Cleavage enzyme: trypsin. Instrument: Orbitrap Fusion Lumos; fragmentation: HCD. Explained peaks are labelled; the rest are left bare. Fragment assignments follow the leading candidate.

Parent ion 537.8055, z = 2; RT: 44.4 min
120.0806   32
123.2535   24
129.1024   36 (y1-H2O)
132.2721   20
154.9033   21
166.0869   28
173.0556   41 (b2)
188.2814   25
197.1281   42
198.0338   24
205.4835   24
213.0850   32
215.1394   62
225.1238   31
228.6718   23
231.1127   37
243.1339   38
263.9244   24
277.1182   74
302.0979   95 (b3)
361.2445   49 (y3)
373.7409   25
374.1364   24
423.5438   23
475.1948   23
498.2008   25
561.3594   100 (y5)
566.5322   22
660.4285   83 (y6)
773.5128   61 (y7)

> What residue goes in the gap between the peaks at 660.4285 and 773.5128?
Observed difference: 113.0843. Matching residue: leucine or isoleucine (L/I). Residue mass: 113.0841.

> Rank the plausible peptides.
DGELVTVTIK, 0.99

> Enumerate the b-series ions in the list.
b2 and b3.